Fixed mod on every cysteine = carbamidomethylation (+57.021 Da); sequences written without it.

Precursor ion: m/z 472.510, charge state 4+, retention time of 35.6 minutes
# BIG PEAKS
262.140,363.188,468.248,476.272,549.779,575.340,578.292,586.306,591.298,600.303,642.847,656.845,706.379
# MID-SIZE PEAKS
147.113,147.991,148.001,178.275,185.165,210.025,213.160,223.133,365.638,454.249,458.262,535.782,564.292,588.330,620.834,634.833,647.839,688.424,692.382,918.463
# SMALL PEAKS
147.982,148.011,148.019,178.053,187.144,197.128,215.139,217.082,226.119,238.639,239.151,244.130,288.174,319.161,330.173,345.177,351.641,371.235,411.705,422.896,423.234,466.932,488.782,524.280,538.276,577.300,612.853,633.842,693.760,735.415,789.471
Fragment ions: y1 147.113; y2 262.140; y3 363.188; y4 476.272; y4(2+) 238.639; y5 575.340; y5(2+) 288.174; y6 688.424; y7 789.471; b5(2+) 330.173; b6(2+) 411.705; b7(2+) 468.248; b8(2+) 549.779; b9(2+) 600.303; b10(2+) 656.845; b11(2+) 706.379; y2-18 244.130; y3-18 345.177; y4-18 458.262; b2-17 239.151; b7-17 918.463; b9-18(2+) 591.298; b10-18(2+) 647.839; internal-LV-28 185.165; internal-TL-28 187.144; internal-TL-18 197.128; internal-LV 213.160; internal-TL 215.139; internal-TD 217.082
Suggested sequence: VRCSRYLYTLVITDK (confidence 0.99)
Backbone bonds with an ion: 10 of 14
Measured neutral mass: 1886.011 Da
Stretches of unproven order: V1-R5

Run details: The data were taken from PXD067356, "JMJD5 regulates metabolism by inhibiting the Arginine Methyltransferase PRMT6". The study covers Homo sapiens and Mus musculus. Recorded for this sample: genotype: JMJD5 wild type. Digestion: trypsin. The instrument was Orbitrap Fusion Lumos, and the fragmentation method was HCD.